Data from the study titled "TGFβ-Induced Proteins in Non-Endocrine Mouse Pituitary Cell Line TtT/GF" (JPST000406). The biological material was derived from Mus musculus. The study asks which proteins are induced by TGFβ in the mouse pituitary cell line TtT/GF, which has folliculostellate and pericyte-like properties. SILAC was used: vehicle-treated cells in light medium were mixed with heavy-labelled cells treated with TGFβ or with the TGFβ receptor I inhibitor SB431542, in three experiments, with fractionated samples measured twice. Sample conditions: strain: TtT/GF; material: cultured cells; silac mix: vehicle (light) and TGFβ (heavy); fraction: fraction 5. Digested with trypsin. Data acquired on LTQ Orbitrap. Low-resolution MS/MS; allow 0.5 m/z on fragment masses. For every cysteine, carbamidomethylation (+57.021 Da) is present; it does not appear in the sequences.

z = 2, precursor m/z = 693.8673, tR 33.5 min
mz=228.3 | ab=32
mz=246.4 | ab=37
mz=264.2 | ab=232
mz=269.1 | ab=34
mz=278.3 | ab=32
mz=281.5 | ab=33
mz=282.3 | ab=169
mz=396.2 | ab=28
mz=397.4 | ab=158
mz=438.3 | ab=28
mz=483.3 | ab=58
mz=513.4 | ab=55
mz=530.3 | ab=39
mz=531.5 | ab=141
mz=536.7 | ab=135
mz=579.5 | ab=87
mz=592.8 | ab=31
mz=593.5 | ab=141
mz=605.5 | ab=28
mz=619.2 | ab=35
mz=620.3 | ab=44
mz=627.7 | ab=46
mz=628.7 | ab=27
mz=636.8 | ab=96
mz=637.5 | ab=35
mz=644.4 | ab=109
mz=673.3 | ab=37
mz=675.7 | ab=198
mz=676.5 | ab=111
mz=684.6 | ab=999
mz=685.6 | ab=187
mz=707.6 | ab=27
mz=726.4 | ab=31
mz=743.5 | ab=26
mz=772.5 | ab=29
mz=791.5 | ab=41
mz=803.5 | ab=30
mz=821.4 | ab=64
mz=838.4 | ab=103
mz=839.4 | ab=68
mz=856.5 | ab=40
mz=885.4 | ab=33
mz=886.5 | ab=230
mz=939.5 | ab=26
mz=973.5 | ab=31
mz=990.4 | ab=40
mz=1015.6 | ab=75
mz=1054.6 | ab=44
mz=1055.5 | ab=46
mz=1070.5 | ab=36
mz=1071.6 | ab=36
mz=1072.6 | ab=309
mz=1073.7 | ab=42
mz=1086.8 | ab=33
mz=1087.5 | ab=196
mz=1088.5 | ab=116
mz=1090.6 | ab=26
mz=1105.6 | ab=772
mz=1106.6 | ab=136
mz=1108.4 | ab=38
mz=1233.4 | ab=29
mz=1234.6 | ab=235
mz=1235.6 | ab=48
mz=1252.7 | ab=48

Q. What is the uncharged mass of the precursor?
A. 1385.720 Da, calculated as (m/z − 1.00728) × 2.

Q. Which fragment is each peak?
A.
264.2 → y2-H2O
282.3 → y2
397.4 → y3
483.3 → b6-H2O
513.4 → y4-H2O
531.5 → y4
536.7 → y9^2
593.5 → y10^2
636.8 → y11^2
644.4 → y5
684.6 → precursor-H2O^2
726.4 → b8-NH3
743.5 → b8
772.5 → y6
838.4 → b9-H2O
856.5 → b9
886.5 → y7
973.5 → b10-NH3
1015.6 → y8
1054.6 → y9-H2O
1055.5 → y9-NH3
1072.6 → y9
1073.7 → y9+i
1087.5 → b11-H2O
1088.5 → b11-H2O+i
1105.6 → b11
1106.6 → b11+i
1234.6 → b12
1235.6 → b12+i

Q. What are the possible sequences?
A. GGSLGENQIK(+6.02)DEK(+6.02)
Estimated probability: 99%
Other contenders: none in contention

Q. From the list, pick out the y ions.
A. y2, y3, y4, y5, y6, y7, y8, y9, y10 and y11.

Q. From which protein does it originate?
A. Caldesmon 1 (Cald1, E9QA16), residues 198 to 210.

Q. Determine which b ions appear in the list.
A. b8, b9, b11 and b12.

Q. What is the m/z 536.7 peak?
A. The peak at m/z 536.7 is assigned to y9^2, which represents the last 9 residues (GENQIKDEK), charge 2+.